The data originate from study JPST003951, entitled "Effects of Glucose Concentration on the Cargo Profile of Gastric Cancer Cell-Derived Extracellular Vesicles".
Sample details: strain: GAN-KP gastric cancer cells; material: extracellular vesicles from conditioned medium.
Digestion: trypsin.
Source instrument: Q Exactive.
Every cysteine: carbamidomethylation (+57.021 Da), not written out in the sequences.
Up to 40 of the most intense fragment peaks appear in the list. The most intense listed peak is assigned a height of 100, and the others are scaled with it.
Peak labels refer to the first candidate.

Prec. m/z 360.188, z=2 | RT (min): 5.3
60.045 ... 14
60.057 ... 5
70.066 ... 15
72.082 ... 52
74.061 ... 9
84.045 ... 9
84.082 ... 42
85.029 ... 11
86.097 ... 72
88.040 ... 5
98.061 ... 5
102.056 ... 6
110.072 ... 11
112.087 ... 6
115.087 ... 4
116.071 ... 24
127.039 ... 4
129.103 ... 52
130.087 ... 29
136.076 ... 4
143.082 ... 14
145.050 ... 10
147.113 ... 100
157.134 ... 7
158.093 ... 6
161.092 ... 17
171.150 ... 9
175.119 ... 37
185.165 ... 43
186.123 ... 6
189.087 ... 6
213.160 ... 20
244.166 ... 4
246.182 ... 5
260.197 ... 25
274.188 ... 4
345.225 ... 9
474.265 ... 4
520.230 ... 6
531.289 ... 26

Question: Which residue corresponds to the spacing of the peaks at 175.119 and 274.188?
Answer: The gap is 99.069, which matches valine (V), residue mass 99.068.

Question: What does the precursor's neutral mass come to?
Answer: Mass (neutral) 718.361 Da, computed as (m/z − 1.00728) × 2.

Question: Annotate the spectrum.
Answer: 175.119 y1 +R | 274.188 y2 +V | 345.225 y3 +A | 474.265 y4 +E | 531.289 y5 +G | 189.087 b2 +ST | 158.093 y1-17 | 60.045 a1 | 161.092 a2 | 72.082 imm(V) | 74.061 imm(T) | 84.045 imm(E-18) | 102.056 imm(E) | 112.087 imm(R-17)

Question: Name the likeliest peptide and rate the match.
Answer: STGEAVR
Estimated probability: 99%

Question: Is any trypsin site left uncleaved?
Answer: Count: 0.